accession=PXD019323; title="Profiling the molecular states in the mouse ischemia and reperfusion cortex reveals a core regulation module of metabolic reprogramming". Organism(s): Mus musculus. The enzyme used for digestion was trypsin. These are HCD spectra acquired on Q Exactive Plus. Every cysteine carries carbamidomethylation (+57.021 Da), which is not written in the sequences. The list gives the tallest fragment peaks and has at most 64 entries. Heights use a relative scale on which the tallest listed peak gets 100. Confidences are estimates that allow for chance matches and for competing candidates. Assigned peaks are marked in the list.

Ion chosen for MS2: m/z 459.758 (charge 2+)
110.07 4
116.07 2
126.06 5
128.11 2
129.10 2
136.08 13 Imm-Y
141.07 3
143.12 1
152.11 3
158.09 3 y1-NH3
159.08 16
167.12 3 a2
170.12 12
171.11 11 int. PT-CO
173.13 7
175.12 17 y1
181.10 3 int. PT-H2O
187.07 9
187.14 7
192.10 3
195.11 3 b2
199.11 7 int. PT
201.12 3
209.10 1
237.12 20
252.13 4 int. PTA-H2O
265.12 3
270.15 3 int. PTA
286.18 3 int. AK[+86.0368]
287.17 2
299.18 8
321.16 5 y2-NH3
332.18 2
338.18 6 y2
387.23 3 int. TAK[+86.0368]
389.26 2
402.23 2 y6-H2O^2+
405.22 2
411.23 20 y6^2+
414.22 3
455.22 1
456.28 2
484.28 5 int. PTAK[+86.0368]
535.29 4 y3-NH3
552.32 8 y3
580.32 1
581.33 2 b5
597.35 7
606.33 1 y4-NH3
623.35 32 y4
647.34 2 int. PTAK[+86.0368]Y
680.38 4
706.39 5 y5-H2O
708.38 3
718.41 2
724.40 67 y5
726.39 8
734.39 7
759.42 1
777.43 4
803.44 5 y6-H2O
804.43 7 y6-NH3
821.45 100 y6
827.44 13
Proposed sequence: PPTAK[+86.0368]YR (0.90)
Elemental formula: C42H67N11O12; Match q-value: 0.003; Protein: Syntaxin-binding protein 1 (Stxbp1, O08599); Species: Mus musculus; Neutral mass: 917.501 Da; Peptide ends: one end was not made by the enzyme; Order not fixed by the main ion series: none